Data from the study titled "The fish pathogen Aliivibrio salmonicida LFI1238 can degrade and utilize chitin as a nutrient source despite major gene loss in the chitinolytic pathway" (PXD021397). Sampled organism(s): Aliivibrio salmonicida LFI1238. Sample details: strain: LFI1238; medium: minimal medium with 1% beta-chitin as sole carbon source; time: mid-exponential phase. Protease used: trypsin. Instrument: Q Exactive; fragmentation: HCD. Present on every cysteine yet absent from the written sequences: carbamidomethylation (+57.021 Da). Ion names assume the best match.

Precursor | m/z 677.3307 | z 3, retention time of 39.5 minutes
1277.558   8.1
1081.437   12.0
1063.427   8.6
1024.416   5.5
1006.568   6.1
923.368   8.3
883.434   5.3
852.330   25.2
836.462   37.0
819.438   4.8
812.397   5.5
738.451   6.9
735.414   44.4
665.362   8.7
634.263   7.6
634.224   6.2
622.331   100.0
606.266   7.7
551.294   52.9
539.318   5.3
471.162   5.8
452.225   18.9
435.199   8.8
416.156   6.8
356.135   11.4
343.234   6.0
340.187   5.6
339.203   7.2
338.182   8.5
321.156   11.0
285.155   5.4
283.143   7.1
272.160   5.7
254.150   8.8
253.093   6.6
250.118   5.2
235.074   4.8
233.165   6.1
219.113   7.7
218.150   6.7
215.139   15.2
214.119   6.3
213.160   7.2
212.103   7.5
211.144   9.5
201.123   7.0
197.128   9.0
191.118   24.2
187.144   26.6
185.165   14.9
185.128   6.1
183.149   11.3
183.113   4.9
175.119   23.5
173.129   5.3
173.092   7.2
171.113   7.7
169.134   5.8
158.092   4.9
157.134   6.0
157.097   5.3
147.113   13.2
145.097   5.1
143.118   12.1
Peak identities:
GL-CO internal	143.118
AT-CO internal	145.097
LA-CO internal	157.134
y1-NH3	158.092
GL internal	171.113
AT internal	173.092
y1	175.119
LA internal	185.128
LT-CO internal	187.144
a2	191.118
LT-H2O internal	197.128
VN internal	214.119
LT internal	215.139
b2	219.113
DH internal	253.093
TGL-H2O internal	254.150
TGL internal	272.160
AVN internal	285.155
y2-NH3	321.156
y2	338.182
HW(+31.99) internal	356.135
YDH internal	416.156
y3-NH3	435.199
y3	452.225
DHW(+31.99) internal	471.162
y4	551.294
a5	606.266
y5	622.331
YDHW(+31.99) internal	634.224
b5	634.263
y6	735.414
y7-NH3	819.438
y7	836.462
b6	852.330
b7	923.368
y9	1006.568
b8	1024.416
b9-H2O	1063.427
b9	1081.437
b11-H2O	1277.558
Candidate: AFYDHW(+31.99)ATGLTLAVNYR, 0.90
Molecular formula: C94H132N24O27 | Calculated monoisotopic mass: 2028.9694 Da | From protein: Outer membrane protein (VSAL_I1132, B6EJ86) | Location: 61-77 | Species: Aliivibrio salmonicida | Neutral mass: 2028.970 Da